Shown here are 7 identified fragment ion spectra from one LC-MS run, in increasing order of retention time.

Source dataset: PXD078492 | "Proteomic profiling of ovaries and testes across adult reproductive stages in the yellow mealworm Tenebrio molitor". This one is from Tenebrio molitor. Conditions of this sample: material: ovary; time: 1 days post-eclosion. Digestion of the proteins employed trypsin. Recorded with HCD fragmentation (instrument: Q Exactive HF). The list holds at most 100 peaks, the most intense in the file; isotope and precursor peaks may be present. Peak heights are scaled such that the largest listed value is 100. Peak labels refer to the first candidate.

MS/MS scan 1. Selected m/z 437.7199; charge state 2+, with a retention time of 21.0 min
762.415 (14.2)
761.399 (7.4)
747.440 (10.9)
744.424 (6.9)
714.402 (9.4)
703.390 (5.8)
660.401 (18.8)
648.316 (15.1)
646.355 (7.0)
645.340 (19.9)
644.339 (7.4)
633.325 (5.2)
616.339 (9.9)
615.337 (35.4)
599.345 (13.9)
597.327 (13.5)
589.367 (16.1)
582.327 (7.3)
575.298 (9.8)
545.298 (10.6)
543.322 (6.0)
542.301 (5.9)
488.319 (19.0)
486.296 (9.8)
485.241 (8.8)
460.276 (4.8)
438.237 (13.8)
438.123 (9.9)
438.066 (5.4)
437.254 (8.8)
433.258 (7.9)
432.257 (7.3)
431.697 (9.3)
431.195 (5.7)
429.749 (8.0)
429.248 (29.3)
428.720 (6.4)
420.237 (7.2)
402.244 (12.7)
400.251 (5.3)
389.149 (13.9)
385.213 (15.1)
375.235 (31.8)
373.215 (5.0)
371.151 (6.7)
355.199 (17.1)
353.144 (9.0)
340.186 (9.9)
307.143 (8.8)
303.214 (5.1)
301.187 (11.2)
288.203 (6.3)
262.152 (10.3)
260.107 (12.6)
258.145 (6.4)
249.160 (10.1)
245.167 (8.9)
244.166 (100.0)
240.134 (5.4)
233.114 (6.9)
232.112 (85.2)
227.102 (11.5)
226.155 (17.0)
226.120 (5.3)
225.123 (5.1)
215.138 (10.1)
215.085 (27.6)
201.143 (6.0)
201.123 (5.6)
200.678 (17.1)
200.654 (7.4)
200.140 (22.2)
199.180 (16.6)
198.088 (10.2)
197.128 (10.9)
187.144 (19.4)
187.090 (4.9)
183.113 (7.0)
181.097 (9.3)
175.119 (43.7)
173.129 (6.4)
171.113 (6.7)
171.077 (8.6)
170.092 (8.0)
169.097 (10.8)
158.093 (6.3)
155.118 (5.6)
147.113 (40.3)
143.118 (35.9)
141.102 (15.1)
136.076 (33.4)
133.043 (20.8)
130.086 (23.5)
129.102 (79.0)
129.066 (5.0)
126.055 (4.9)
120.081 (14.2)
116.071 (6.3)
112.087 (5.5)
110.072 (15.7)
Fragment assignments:
147.11 → y1
244.17 → y2
486.30 → y4
615.34 → y5
714.40 → y6
260.11 → b2
389.15 → b3
129.10 → y1-H2O
130.09 → y1-NH3
226.16 → y2-H2O
355.20 → y3-H2O
597.33 → y5-H2O
133.04 → a1
232.11 → a2
428.72 → precursor-H2O++
340.19 → internal LEP
233.11 → a2 13C
245.17 → y2 13C
616.34 → y5 13C
Match: C(cam)VELEPK, probability 99%
Monoisotopic mass: 873.4266 Da
Precursor mass error: -1.6 ppm
Matched intensity: 36%
Organism: Tenebrio molitor
Observed mass: 873.425 Da

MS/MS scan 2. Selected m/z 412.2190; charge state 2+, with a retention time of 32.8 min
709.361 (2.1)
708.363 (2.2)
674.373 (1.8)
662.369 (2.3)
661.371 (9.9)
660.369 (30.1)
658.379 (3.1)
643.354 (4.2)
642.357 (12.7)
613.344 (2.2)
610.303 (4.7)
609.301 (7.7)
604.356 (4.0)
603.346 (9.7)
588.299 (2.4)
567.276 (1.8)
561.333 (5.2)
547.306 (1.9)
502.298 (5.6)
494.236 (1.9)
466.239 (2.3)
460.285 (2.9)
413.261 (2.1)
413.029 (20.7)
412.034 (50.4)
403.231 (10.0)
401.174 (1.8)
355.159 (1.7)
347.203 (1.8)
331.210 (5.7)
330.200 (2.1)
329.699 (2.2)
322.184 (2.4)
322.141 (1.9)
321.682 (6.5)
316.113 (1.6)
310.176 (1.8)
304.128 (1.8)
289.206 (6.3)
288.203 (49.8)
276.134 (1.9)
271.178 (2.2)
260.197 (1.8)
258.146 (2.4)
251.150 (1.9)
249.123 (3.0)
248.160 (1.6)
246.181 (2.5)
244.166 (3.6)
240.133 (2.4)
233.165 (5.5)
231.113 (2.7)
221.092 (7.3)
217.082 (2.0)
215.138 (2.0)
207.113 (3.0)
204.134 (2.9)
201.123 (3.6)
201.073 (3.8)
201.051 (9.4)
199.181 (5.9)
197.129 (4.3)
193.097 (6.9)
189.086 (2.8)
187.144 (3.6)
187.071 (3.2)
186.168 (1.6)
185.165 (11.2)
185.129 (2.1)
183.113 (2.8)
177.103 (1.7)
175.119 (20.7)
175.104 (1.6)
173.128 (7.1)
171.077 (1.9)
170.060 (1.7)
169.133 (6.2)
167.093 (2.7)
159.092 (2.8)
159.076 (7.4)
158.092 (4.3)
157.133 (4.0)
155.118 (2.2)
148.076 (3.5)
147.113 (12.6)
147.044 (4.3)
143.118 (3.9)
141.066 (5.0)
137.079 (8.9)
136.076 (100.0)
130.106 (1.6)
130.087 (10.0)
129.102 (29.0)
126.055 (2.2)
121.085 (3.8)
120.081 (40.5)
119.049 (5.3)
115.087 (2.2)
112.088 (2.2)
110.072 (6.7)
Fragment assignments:
175.12 → y1
288.20 → y2
403.23 → y3
502.30 → y4
603.35 → y5
660.37 → y6
221.09 → b2
322.14 → b3
158.09 → y1-NH3
271.18 → y2-NH3
642.36 → y6-H2O
321.68 → y6-H2O++
304.13 → b3-H2O
193.10 → a2
141.07 → internal GT-H2O
159.08 → internal GT
173.13 → internal TV-CO
183.11 → internal TV-H2O
201.12 → internal TV
240.13 → internal GTV-H2O
258.15 → internal GTV
112.09 → immonium R-NH3
136.08 → immonium Y
137.08 → immonium Y 13C
289.21 → y2 13C
322.18 → y6-H2O++ 13C
661.37 → y6 13C
662.37 → y6 13C2
Match: YGTVDLR, probability 99%
Monoisotopic mass: 822.4236 Da
Precursor mass error: -0.1 ppm
Matched intensity: 47%
Organism: Tenebrio molitor
Observed mass: 822.423 Da

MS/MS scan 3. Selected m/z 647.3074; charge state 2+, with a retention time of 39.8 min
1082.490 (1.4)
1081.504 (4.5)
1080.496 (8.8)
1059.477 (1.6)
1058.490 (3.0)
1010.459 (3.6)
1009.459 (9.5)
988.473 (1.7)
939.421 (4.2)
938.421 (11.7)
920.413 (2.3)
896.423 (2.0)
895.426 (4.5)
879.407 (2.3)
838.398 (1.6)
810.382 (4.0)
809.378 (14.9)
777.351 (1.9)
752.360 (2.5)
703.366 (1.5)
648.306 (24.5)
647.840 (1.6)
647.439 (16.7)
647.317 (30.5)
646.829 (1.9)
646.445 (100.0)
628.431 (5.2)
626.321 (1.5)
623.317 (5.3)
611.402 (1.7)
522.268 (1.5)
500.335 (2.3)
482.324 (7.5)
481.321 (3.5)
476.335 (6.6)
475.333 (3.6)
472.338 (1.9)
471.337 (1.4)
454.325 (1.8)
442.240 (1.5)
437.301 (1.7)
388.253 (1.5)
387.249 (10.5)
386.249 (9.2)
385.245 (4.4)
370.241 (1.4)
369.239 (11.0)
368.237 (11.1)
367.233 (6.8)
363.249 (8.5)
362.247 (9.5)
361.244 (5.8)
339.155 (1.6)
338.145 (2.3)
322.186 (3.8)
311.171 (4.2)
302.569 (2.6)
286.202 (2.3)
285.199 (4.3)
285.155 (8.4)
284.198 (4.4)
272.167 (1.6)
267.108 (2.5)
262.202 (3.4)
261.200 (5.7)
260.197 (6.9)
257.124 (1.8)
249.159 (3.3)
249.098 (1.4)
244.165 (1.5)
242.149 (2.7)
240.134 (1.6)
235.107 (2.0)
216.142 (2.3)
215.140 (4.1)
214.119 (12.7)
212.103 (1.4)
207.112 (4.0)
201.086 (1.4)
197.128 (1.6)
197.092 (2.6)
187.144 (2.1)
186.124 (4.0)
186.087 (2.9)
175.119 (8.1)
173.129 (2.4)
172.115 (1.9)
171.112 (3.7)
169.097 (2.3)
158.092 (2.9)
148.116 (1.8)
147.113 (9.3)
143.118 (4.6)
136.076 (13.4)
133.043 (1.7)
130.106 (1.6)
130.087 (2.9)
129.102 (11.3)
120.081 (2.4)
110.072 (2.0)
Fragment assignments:
175.12 → y1
322.19 → y2
522.27 → y4
623.32 → y5
752.36 → y6
809.38 → y7
938.42 → y8
1009.46 → y9
1080.50 → y10
214.12 → b2
285.16 → b3
158.09 → y1-NH3
920.41 → y8-H2O
197.09 → b2-NH3
186.12 → a2
257.12 → internal NAA
120.08 → immonium F
810.38 → y7 13C
939.42 → y8 13C
1010.46 → y9 13C
1081.50 → y10 13C
Match: VNAAEGETAEFR, probability 99%
Monoisotopic mass: 1292.5997 Da
Precursor mass error: +0.4 ppm
Matched intensity: 21%
Organism: Tenebrio molitor
Observed mass: 1292.600 Da

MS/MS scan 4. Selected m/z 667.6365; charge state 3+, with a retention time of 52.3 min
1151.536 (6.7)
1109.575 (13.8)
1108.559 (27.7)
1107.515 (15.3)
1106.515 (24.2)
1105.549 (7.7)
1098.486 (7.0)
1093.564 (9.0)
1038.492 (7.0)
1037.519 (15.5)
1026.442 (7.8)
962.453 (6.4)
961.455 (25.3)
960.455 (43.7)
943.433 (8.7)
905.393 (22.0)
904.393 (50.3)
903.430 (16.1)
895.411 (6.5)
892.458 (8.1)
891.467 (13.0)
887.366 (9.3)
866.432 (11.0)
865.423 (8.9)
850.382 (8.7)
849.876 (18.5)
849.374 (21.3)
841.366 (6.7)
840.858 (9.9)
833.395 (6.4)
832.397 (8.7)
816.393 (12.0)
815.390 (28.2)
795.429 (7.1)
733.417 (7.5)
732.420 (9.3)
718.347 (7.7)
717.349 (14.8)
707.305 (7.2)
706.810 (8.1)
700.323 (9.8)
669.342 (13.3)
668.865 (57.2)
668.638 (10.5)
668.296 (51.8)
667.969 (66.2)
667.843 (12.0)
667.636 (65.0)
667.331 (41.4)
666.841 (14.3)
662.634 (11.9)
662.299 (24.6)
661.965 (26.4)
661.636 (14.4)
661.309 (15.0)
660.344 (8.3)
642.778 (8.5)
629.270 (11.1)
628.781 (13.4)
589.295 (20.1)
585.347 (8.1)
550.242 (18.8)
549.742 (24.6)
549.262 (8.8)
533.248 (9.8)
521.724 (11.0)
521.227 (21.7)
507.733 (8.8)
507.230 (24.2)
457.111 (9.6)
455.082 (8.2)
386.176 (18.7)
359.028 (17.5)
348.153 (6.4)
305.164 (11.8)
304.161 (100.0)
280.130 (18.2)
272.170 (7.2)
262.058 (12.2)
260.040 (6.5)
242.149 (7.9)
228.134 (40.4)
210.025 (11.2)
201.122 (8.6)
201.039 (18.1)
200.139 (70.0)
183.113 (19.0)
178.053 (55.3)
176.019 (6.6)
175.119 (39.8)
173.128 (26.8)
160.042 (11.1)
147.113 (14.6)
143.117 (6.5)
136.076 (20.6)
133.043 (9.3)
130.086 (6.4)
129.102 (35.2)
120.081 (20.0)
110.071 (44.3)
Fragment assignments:
175.12 → y1
304.16 → y2
589.30 → y5
717.35 → y6
903.43 → y7
960.46 → y8
549.26 → y9++
386.18 → b3
533.25 → b4
661.31 → b5
904.39 → b7
521.23 → b8++
1098.49 → b9
549.74 → b9++
642.78 → b10++
706.81 → b11++
849.37 → b14++
700.32 → y6-NH3
943.43 → y8-NH3
887.37 → b7-NH3
840.86 → b14-NH3++
661.64 → precursor-H2O+++
661.97 → precursor-NH3+++
667.64 → precursor+++
110.07 → immonium H
120.08 → immonium F
305.16 → y2 13C
521.72 → b8++ 13C
550.24 → b9++ 13C
662.30 → precursor-NH3+++ 13C
662.63 → precursor-NH3+++ 13C2
667.97 → precursor+++ 13C
707.31 → b11++ 13C
718.35 → y6 13C
841.37 → b14-NH3++ 13C
849.88 → b14++ 13C
850.38 → b14++ 13C2
905.39 → b7 13C
961.46 → y8 13C
962.45 → y8 13C2
Match: RNDFQQDHGWQGLDER, probability 99%
Monoisotopic mass: 1999.8885 Da
Precursor mass error: -0.4 ppm
Matched intensity: 47%
Organism: Tenebrio molitor
Observed mass: 1999.888 Da

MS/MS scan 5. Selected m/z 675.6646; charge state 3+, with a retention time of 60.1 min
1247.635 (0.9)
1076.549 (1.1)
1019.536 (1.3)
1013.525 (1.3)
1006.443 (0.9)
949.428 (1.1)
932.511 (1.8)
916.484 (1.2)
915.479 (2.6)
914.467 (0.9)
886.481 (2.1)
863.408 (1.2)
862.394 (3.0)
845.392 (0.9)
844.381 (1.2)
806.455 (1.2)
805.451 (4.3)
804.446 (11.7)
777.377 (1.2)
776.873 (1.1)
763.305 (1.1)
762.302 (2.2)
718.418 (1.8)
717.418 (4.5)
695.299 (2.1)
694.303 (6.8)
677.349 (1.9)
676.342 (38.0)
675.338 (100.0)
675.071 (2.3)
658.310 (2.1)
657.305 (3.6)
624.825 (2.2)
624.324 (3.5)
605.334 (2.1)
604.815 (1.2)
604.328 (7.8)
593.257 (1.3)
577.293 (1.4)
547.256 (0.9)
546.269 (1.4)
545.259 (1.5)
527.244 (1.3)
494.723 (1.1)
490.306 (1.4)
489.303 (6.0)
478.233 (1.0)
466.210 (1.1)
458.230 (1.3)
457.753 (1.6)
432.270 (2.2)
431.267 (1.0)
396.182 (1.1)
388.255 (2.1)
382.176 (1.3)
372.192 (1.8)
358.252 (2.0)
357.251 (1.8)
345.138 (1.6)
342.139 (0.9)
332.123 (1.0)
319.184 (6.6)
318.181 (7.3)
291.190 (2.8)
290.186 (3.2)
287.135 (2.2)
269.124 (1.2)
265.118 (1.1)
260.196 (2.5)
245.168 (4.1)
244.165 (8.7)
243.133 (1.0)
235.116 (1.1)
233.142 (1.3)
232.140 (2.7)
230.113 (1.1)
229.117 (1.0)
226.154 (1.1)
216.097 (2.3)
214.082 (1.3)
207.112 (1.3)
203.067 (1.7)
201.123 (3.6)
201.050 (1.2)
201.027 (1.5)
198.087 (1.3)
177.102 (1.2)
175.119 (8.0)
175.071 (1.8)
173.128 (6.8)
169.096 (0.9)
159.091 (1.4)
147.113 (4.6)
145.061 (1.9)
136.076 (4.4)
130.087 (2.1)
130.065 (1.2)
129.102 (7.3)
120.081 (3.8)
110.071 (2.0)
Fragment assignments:
147.11 → y1
260.20 → y2
388.26 → y4
489.30 → y5
604.33 → y6
717.42 → y7
804.45 → y8
932.51 → y9
1019.54 → y10
1076.55 → y11
203.07 → b2
478.23 → b4
593.26 → b5
694.30 → b6
396.18 → b7++
862.39 → b8
949.43 → b9
1006.44 → b10
129.10 → y1-H2O
130.09 → y1-NH3
915.48 → y9-NH3
457.75 → y9-H2O++
332.12 → b3-H2O
844.38 → b8-H2O
466.21 → b9-H2O++
494.72 → b10-H2O++
175.07 → a2
198.09 → internal ASG-H2O
216.10 → internal ASG
230.11 → internal TGA
345.14 → internal DTGA
120.08 → immonium F
490.31 → y5 13C
605.33 → y6 13C
718.42 → y7 13C
805.45 → y8 13C
806.46 → y8 13C2
916.48 → y9-NH3 13C
Match: DSFKDTPASGSQSIDTGAIK, probability 99%
Monoisotopic mass: 2023.9698 Da
Precursor mass error: +1.1 ppm
Matched intensity: 27%
Organism: Tenebrio molitor
Observed mass: 2023.972 Da

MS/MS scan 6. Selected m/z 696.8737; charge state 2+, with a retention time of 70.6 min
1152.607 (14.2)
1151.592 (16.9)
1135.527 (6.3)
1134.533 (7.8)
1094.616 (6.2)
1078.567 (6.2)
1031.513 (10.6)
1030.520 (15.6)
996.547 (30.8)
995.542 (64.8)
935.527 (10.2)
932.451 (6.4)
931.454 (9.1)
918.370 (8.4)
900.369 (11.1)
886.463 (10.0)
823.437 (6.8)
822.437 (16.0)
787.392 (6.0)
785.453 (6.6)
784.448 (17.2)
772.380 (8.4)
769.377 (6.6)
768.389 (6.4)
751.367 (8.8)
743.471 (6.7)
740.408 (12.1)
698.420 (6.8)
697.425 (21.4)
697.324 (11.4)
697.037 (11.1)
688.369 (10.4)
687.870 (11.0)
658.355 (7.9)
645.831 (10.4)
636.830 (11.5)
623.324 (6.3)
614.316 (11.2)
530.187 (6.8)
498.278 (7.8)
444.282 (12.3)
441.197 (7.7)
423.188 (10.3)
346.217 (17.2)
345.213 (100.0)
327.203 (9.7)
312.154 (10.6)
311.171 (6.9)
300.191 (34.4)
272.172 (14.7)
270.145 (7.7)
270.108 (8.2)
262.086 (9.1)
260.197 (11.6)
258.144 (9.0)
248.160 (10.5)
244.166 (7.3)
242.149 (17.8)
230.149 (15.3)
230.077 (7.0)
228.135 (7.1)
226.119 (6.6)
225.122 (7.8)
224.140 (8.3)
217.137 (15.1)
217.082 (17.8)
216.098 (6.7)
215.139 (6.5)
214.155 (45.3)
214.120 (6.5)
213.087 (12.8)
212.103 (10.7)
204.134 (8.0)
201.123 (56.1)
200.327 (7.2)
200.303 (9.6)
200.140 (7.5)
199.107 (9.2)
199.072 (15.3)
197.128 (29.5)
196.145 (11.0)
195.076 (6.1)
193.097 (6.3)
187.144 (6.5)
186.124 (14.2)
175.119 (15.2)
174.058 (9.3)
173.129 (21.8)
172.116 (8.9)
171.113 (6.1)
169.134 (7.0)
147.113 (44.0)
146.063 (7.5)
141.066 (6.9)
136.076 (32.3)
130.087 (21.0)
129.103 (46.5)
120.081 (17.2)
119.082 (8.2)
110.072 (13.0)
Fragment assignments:
147.11 → y1
248.16 → y2
345.21 → y3
444.28 → y4
822.44 → y7
935.53 → y8
1151.59 → y10
242.15 → b2
129.10 → y1-H2O
130.09 → y1-NH3
230.15 → y2-H2O
327.20 → y3-H2O
224.14 → b2-H2O
225.12 → b2-NH3
311.17 → b3-H2O
312.15 → b3-NH3
441.20 → b4-NH3
768.39 → b7-H2O
769.38 → b7-NH3
931.45 → b8-H2O
1030.52 → b9-H2O
214.16 → a2
687.87 → precursor-H2O++
136.08 → immonium Y
346.22 → y3 13C
688.37 → precursor-H2O++ 13C
823.44 → y7 13C
932.45 → b8-H2O 13C
Match: QLSELNTYVPTK, probability 99%
Monoisotopic mass: 1391.7296 Da
Precursor mass error: +2.3 ppm
Matched intensity: 38%
Organism: Tenebrio molitor
Observed mass: 1391.733 Da

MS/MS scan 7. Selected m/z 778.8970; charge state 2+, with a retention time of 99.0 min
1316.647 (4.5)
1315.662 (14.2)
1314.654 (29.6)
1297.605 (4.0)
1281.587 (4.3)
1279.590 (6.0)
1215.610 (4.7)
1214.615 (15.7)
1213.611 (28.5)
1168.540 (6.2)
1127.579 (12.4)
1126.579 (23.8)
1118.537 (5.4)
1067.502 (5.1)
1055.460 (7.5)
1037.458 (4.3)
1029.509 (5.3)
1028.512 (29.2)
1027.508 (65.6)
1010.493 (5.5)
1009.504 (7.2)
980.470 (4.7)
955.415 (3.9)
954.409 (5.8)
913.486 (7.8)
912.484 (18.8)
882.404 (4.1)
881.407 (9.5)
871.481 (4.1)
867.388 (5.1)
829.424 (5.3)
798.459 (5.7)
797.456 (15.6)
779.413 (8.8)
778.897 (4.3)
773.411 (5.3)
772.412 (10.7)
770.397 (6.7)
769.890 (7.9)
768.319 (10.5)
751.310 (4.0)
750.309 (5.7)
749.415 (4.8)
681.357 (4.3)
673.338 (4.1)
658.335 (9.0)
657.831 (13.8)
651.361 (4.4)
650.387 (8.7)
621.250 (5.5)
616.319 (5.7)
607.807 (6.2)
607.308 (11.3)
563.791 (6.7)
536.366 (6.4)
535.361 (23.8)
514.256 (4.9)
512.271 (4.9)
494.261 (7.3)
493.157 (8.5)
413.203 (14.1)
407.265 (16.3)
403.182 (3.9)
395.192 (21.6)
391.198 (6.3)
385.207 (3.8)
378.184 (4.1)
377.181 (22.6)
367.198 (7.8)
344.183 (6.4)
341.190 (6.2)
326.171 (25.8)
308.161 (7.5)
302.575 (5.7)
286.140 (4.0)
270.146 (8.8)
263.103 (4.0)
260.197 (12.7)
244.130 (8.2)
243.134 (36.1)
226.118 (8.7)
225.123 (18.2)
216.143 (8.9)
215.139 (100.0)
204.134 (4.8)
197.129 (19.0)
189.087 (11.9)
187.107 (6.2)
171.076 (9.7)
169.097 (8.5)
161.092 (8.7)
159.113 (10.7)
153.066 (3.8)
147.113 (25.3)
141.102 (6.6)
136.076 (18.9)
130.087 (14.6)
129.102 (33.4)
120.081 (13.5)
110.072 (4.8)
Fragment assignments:
147.11 → y1
260.20 → y2
407.27 → y3
535.36 → y4
650.39 → y5
797.46 → y6
912.48 → y7
1027.51 → y8
514.26 → y8++
1126.58 → y9
563.79 → y9++
1213.61 → y10
607.31 → y10++
1314.65 → y11
657.83 → y11++
243.13 → b2
344.18 → b3
1297.61 → b11
129.10 → y1-H2O
130.09 → y1-NH3
1009.50 → y8-H2O
225.12 → b2-H2O
326.17 → b3-H2O
413.20 → b4-H2O
512.27 → b5-H2O
1279.59 → b11-H2O
215.14 → a2
769.89 → precursor-H2O++
778.90 → precursor++
159.11 → internal SV-CO
161.09 → internal TS-CO
169.10 → internal SV-H2O
171.08 → internal TS-H2O
187.11 → internal SV
189.09 → internal TS
244.13 → internal DK
263.10 → internal DF
391.20 → internal FDK
403.18 → internal TSVD
493.16 → internal DDFD
120.08 → immonium F
216.14 → a2 13C
536.37 → y4 13C
607.81 → y10++ 13C
658.34 → y11++ 13C
770.40 → precursor-H2O++ 13C
798.46 → y6 13C
913.49 → y7 13C
1028.51 → y8 13C
1029.51 → y8 13C2
1127.58 → y9 13C
1214.62 → y10 13C
1215.61 → y10 13C2
1315.66 → y11 13C
Match: ELTSVDDFDKFLK, probability 99%
Monoisotopic mass: 1555.7770 Da
Precursor mass error: +1.6 ppm
Matched intensity: 72%
Organism: Tenebrio molitor
Observed mass: 1555.779 Da